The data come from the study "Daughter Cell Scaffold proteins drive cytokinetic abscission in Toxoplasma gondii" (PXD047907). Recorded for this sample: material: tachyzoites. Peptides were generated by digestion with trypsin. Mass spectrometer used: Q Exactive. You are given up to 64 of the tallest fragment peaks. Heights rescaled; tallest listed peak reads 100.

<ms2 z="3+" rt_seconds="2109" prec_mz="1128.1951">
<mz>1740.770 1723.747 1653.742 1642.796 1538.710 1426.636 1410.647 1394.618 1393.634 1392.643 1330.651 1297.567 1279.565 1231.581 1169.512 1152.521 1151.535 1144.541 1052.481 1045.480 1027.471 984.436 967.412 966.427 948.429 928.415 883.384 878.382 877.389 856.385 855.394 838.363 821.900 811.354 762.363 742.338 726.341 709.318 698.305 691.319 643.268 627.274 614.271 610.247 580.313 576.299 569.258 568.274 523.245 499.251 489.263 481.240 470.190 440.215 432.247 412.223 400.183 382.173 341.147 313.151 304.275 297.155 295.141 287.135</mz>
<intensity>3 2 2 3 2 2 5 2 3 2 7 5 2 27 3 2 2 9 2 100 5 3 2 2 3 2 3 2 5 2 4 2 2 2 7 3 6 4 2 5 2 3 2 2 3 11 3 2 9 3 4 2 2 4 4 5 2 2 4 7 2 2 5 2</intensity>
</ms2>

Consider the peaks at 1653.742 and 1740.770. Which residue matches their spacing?
That is a gap of 87.028, so it matches serine (S) (residue mass 87.032).

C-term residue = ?
K (lysine).

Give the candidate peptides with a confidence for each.
TNAPNEVEEGQQLGADSPSQVSVPADADSGPTSK (99%)

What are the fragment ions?
ion	m/z
y4	432.25
y5	489.26
y6	576.30
y8	762.36
y9	877.39
y10	948.43
y11	1045.48
y11++	523.25
y12	1144.54
y13	1231.58
y14	1330.65
y17	1642.80
y17++	821.90
b3	287.14
b6	627.27
b7	726.34
b9	984.44
b11	1169.51
b12	1297.57
b13	1410.65
b15	1538.71
b16	1653.74
b17	1740.77
y11-H2O	1027.47
b6-NH3	610.25
b7-NH3	709.32
b8-NH3	838.36
b12-H2O	1279.57
b13-H2O	1392.64
b13-NH3	1393.63
b17-NH3	1723.75
PSQ-H2O internal	295.14
PSQ internal	313.15
PNE internal	341.15
SPSQ internal	400.18
PSQV internal	412.22
PNEV internal	440.22
PADAD internal	470.19
PSQVS internal	499.25
PNEVE internal	569.26
PNEVEE internal	698.31

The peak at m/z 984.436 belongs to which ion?
m/z 984.436: b9, the first 9 residues (TNAPNEVEE), charge 1+.

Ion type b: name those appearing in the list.
b3, b6, b7, b9, b11, b12, b13, b15, b16 and b17.

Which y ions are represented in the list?
y4, y5, y6, y8, y9, y10, y11, y12, y13, y14 and y17.